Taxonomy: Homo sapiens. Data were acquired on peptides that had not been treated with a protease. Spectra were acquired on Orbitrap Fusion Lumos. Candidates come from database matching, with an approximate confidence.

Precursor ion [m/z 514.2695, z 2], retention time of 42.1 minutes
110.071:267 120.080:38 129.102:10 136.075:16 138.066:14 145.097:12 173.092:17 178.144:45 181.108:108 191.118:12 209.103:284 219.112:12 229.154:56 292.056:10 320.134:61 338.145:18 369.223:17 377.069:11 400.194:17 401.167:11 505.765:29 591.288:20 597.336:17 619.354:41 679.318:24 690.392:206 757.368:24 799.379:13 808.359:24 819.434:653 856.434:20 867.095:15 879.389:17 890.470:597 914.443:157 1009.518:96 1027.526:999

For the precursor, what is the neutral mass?
The calculation (m/z − 1.00728) × 2 returns 1026.524 Da.

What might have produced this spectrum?
HAEAFSRPL (confidence 0.99)

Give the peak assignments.
110.071 = Imm-H | 120.080 = Imm-F | 181.108 = a2+ | 191.118 = AF-CO internal | 209.103 = b2+ | 219.112 = AF internal | 229.154 = y2+ | 320.134 = b3-H2O+ | 338.145 = b3+ | 400.194 = b7++ | 619.354 = y5+ | 690.392 = y6+ | 799.379 = b7+ | 819.434 = y7+ | 890.470 = y8+ | 1027.526 = precursor+

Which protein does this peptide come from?
Outer mitochondrial transmembrane helix translocase (ATAD1, Q8NBU5), residues 3 to 11.

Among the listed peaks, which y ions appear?
y2, y5, y6, y7 and y8.

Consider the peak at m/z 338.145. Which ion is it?
That peak, m/z 338.145, is b3+: the first 3 residues (HAE), charge 1+.